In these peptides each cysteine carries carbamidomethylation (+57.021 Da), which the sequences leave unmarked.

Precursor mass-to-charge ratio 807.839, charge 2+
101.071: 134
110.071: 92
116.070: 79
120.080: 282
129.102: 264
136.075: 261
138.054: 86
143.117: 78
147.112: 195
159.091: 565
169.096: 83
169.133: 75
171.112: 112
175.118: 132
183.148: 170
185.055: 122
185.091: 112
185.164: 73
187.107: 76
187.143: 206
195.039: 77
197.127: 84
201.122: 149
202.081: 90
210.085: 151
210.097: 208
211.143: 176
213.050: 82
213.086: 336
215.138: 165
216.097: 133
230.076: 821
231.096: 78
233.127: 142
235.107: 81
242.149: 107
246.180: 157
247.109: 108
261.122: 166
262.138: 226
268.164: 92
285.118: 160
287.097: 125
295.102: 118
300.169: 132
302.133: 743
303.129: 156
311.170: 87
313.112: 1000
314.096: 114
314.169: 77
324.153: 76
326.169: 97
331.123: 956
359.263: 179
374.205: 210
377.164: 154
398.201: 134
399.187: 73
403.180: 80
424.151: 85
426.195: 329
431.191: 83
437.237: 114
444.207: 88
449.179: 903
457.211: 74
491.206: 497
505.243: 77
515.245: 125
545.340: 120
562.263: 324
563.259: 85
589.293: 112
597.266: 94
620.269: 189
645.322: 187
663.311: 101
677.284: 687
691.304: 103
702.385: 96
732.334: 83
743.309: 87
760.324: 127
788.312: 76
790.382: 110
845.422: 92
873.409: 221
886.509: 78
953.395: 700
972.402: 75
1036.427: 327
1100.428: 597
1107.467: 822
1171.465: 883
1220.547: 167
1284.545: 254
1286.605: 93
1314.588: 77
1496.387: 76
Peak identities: 120.08 [imm F], 129.10 [y1-H2O], 147.11 [y1], 159.09 [imm W], 187.14 [internal TL-CO], 197.13 [internal TL-H2O], 202.08 [a2], 213.05 [b2-NH3], 215.14 [internal TL], 216.10 [internal NT], 230.08 [b2], 262.14 [y2], 303.13 [a3], 313.11 [b3-H2O], 314.10 [b3-NH3], 331.12 [b3], 377.16 [y3], 424.15 [internal M[Oxidation]FE], 426.20 [b4-H2O], 444.21 [b4], 491.21 [y4], 515.25 [b5], 677.28 [y5], 788.31 [y6-H2O], 953.40 [y7], 1036.43 [y8-CH4SO], 1100.43 [y8], 1107.47 [y9-CH4SO], 1171.47 [y9], 1220.55 [y10-CH4SO], 1284.55 [y10]
First choice: DNTLAM[Oxidation]FEWNDDK
Confidence: 0.99
Explained intensity: 53% | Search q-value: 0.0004 | Protein: Acidic mammalian chitinase-like (LOC116307680, A0A6P8J1N3) | Measured neutral mass: 1613.663 Da | Order not shown by the fragments: D1-N2, F7-E8

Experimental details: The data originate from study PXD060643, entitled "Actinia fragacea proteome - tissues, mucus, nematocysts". Sample organism: Actinia fragacea. Experimental condition: extract: SDT buffer protein extract, trypsin digest. The proteins had been digested by trypsin. Measured on Q Exactive HF.